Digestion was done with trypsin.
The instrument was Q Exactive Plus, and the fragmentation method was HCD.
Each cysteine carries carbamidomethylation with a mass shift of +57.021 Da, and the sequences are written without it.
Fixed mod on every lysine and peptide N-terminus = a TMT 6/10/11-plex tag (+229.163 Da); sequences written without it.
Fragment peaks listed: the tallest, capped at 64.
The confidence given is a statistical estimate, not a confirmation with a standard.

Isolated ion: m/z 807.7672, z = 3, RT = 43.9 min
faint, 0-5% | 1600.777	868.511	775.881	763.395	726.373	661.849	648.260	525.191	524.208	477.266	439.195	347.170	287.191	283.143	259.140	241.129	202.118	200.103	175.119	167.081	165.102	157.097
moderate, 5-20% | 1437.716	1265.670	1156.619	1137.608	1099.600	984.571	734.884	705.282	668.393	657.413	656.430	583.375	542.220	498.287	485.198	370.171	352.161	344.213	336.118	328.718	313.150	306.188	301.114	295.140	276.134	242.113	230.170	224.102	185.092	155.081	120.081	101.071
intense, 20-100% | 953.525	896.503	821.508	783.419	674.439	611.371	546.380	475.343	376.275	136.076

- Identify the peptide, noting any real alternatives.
  GGPGLGDIGPSQGDYFQAVK (prob. 99%)

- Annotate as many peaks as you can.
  {"101.07": "imm(Q)", "120.08": "imm(F)", "136.08": "imm(Y)", "155.08": "internal GP", "157.10": "internal PS-CO", "167.08": "internal PS-H2O", "185.09": "internal PS", "200.10": "internal QA", "224.10": "internal GPS-H2O", "230.17": "intact tag", "242.11": "internal GPS", "276.13": "internal FQ", "287.19": "b1", "295.14": "internal PSQ-H2O", "301.11": "internal QGD", "313.15": "internal PSQ", "336.12": "internal GDY", "344.21": "b2", "347.17": "internal FQA", "370.17": "internal GPSQ", "376.28": "y1", "439.20": "internal YFQ", "475.34": "y2", "485.20": "internal PSQGD", "498.29": "b4", "546.38": "y3", "583.38": "a5", "611.37": "b5", "648.26": "internal PSQGDY", "656.43": "y4-H2O", "657.41": "y4-NH3", "668.39": "b6", "674.44": "y4", "726.37": "y11-NH3 2+", "734.88": "y11 2+", "763.40": "y12 2+", "783.42": "b7", "821.51": "y5", "868.51": "a8", "896.50": "b8", "953.53": "b9", "984.57": "y6", "1099.60": "y7", "1137.61": "b11", "1156.62": "y8", "1265.67": "b12", "1437.72": "b14", "1600.78": "b15"}